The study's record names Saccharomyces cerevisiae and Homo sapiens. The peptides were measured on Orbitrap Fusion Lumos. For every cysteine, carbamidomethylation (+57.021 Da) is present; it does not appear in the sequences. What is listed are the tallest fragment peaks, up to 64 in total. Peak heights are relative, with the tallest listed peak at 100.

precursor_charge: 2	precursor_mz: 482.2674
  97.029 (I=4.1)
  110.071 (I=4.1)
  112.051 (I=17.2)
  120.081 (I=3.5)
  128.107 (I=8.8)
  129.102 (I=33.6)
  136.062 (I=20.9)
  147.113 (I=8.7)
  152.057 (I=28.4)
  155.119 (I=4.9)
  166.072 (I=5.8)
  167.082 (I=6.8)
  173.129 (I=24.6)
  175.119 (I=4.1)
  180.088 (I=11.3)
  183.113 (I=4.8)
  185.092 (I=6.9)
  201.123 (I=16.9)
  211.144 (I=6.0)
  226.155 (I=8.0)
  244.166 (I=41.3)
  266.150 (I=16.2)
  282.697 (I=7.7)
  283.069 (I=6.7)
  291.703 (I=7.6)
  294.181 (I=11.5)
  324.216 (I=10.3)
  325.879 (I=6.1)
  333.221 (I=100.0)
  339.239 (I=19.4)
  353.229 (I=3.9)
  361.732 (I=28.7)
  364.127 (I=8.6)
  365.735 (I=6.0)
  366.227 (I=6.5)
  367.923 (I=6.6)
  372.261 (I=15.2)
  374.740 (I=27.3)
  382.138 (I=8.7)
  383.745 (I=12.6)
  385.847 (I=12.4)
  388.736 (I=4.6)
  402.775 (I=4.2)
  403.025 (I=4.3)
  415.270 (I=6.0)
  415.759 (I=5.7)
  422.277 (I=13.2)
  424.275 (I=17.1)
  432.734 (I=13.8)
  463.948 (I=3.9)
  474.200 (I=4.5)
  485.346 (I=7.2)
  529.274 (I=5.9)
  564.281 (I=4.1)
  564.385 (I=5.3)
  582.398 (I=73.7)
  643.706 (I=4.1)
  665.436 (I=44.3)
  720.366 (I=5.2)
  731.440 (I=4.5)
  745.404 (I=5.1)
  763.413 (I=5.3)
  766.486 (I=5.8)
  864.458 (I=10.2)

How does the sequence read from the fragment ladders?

The precursor at m/z 482.2674, charge 2+, has a neutral mass of 962.520 Da.

Here is the y series, read from the C-terminus and starting from water plus a proton (19.018):
y1 147.113: +128.095 = K
y2 244.166: +97.053 = P
y3 372.261: +128.095 = K
y4 485.346: +113.085 = L/I
y5 582.398: +97.052 = P
y6 763.413: +181.015 = T(+79.97)
y7 864.458: +101.045 = T
Delta mass, final y ion to intact peptide (MH+): 99.07 = V

Beginning at a proton (1.007), read the b ions from the N-terminus:
b2 201.123: +200.116 = a gap, perhaps L/I + S, or T + V
b3 382.138: +181.015 = T(+79.97)
b 720.366: +338.228 = an unresolved gap
Subtracting water and the last b ion from MH+: 225.15 = a gap, perhaps K + P

The spectrum matches VTT(ph)PLKPK, whose calculated mass is 962.520 Da. The masses do not tell L from I, so that choice is not read from the ladders.

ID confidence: 0.99
Annotation: 147.113: y1 +K; 244.166: y2 +P; 372.261: y3 +K; 485.346: y4 +L; 582.398: y5 +P; 291.703: y5 2+; 763.413: y6 +T(ph); 864.458: y7 +T; 432.734: y7 2+; 201.123: b2 +VT; 382.138: b3 +T(ph); 720.366: b6 +PLK; 129.102: y1-H2O; 226.155: y2-H2O; 665.436: y6-H3PO4; 745.404: y6-H2O; 333.221: y6-H3PO4 2+; 766.486: y7-H3PO4; 383.745: y7-H3PO4 2+; 183.113: b2-H2O; 364.127: b3-H2O; 173.129: a2; 211.144: internal-PL; 283.069: internal-TT(ph); 339.239: internal-PLK